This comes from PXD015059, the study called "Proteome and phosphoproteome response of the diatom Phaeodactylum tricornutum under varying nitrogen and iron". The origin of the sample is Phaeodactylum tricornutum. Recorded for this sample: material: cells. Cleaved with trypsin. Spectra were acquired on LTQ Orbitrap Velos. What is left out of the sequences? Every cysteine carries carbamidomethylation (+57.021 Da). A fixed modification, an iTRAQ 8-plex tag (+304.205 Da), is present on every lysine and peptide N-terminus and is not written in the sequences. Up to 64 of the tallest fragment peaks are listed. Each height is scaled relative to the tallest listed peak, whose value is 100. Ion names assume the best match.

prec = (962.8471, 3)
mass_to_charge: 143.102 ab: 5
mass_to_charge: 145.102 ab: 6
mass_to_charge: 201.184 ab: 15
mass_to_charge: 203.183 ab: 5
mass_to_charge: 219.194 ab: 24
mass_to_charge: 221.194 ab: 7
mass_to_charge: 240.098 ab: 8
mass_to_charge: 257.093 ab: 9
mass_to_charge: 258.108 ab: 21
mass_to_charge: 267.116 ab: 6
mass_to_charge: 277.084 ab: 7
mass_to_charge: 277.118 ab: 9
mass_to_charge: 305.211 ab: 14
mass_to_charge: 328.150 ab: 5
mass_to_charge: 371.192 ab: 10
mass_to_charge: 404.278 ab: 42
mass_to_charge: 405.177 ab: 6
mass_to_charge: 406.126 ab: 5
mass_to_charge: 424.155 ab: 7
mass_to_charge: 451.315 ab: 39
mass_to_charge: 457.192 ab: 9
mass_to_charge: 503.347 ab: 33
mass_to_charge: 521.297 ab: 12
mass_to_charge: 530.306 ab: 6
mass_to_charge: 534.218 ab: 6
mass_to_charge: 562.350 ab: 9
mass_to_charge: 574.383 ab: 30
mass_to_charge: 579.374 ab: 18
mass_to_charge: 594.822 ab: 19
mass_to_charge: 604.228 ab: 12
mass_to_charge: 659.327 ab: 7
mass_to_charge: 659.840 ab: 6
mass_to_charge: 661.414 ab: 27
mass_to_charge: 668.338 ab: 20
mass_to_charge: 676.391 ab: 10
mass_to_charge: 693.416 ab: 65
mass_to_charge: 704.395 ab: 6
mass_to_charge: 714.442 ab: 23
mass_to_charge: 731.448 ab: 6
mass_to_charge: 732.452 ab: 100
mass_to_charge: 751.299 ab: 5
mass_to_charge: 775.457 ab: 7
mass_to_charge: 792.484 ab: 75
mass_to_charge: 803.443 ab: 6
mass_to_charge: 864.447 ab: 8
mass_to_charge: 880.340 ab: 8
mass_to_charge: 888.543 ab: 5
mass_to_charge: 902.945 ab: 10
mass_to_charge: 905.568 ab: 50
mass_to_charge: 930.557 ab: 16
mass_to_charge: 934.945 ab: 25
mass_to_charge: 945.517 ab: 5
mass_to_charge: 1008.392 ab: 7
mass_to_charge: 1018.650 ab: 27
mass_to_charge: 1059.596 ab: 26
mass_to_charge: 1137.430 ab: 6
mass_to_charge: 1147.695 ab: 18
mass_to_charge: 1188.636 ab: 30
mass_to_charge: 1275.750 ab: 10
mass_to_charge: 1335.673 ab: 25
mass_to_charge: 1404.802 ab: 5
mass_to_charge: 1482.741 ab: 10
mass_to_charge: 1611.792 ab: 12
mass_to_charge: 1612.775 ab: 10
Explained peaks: {"y1+": 451.315, "y2+": 579.374, "y3+": 693.416, "y4+": 792.484, "y5+": 905.568, "y6+": 1018.650, "y7+": 1147.695, "y8+": 1275.750, "y9+": 1404.802, "b1+": 404.278, "b2+": 503.347, "b3+": 574.383, "b4+": 661.414, "b5+": 732.452, "b7+": 930.557, "b8+": 1059.596, "b9+": 1188.636, "b10+": 1335.673, "b11+": 1482.741, "b12+": 1611.792, "y2-NH3+": 562.350, "y3-NH3+": 676.391, "y4-NH3+": 775.457, "y5-NH3+": 888.543, "b5-H2O+": 714.442, "internal EQ-H2O": 240.098, "internal EQ": 258.108, "internal EM[Oxidation]": 277.084, "internal FE": 277.118, "internal PTE": 328.150, "internal QEL": 371.192, "internal FEQ": 405.177, "internal EEM[Oxidation]": 406.126, "internal EM[Oxidation]F": 424.155, "internal PTEE": 457.192, "internal FEQE": 534.218, "internal PTEEM[Oxidation]": 604.228, "tag ion": 305.211}
Peptide call: VVASAPTEEM[Oxidation]FEQELIVNQK
Match probability: 0.99
Precursor error: -3.8 ppm | Intensity explained: 77% | Bond coverage: 18 of 19 | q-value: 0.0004 | From protein: Uncharacterized protein (PTTT1_LOCUS38569, A0A8J9SAW3) | Species: Phaeodactylum tricornutum